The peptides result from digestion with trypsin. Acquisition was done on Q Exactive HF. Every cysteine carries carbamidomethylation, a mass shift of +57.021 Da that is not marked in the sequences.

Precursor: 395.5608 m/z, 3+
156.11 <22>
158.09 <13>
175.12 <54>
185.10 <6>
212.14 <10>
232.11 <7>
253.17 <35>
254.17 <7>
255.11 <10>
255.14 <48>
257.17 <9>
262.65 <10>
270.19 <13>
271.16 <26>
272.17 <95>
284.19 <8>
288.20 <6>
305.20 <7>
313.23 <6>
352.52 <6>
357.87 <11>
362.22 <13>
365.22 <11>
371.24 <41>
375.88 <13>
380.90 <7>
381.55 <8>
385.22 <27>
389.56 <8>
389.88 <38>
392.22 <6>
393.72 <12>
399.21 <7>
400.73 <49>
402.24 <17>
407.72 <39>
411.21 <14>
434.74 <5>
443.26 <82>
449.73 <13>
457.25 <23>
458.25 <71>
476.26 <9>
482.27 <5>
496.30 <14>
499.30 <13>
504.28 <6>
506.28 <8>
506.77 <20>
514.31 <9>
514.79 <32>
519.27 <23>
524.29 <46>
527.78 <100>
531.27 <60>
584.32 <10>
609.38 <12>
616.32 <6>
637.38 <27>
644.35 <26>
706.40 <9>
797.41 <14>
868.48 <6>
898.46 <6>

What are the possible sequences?
* IRDRLCVPR (secure)

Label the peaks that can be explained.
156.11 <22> unassigned
158.09 <13> y1-NH3
175.12 <54> y1
185.10 <6> unassigned
212.14 <10> unassigned
232.11 <7> unassigned
253.17 <35> b2-NH3
254.17 <7> unassigned
255.11 <10> unassigned
255.14 <48> y2-NH3
257.17 <9> unassigned
262.65 <10> b4-NH3 2+
270.19 <13> b2
271.16 <26> b4 2+
272.17 <95> y2
284.19 <8> unassigned
288.20 <6> unassigned
305.20 <7> unassigned
313.23 <6> unassigned
352.52 <6> unassigned
357.87 <11> y8 3+
362.22 <13> unassigned
365.22 <11> unassigned
371.24 <41> y3
375.88 <13> unassigned
380.90 <7> unassigned
381.55 <8> unassigned
385.22 <27> b3
389.56 <8> p-H2O 3+
389.88 <38> p-NH3 3+
392.22 <6> y6-NH3 2+
393.72 <12> unassigned
399.21 <7> b6-NH3 2+
400.73 <49> y6 2+
402.24 <17> unassigned
407.72 <39> b6 2+
411.21 <14> unassigned
434.74 <5> unassigned
443.26 <82> unassigned
449.73 <13> y7-NH3 2+
457.25 <23> b7 2+
458.25 <71> y7 2+
476.26 <9> unassigned
482.27 <5> unassigned
496.30 <14> unassigned
499.30 <13> unassigned
504.28 <6> unassigned
506.28 <8> unassigned
506.77 <20> unassigned
514.31 <9> unassigned
514.79 <32> unassigned
519.27 <23> unassigned
524.29 <46> b4-NH3
527.78 <100> y8-NH3 2+
531.27 <60> y4
584.32 <10> unassigned
609.38 <12> unassigned
616.32 <6> unassigned
637.38 <27> b5-NH3
644.35 <26> y5
706.40 <9> unassigned
797.41 <14> b6-NH3
868.48 <6> unassigned
898.46 <6> y7-NH3